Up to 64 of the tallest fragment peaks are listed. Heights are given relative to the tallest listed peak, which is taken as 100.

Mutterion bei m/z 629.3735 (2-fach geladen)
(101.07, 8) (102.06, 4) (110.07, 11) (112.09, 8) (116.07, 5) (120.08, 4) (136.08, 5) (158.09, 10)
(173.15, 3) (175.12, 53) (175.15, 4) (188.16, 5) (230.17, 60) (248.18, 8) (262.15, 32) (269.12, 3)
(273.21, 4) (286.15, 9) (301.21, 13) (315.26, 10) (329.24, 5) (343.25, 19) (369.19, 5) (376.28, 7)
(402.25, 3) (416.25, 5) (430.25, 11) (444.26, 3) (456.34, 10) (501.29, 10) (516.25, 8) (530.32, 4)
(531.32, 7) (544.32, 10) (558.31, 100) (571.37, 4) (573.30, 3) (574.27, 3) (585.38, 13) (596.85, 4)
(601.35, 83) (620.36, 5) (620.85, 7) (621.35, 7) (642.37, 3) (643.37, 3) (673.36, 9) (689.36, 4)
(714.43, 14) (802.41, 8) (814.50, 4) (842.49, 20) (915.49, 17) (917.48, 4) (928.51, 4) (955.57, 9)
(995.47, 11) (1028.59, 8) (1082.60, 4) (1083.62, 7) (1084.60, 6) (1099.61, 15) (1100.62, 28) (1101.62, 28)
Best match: (tmt)-LLEEQLQR
Chance of being right: 0.99
Mods: a TMT 6/10/11-plex tag on the N-terminus; Precursor mass error: +2.6 ppm; Bond coverage: 7 of 7; Protein's organism: Rattus norvegicus; Observed mass: 1256.732 Da
Marked peaks: 101.07: imm Q; 102.06: imm E; 112.09: imm R-17; 158.09: y1-17; 175.12: y1; 230.17: cleaved tag; 286.15: y2-17; 315.26: a1; 343.25: b1; 456.34: b2; 544.32: y4; 585.38: b3; 620.36: p-18^2+; 673.36: y5; 714.43: b4; 802.41: y6; 842.49: b5; 915.49: y7; 955.57: b6; 1083.62: b7

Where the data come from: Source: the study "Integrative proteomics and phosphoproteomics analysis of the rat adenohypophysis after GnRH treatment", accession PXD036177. The sample was taken from Rattus norvegicus. Experimental condition: material: adenohypophysis; multiplexed conditions: negative control and GnRH (gonadorelin) treated. The proteins were cleaved with trypsin. Mass spectrometer: Q Exactive HF. Fragmentation method: HCD.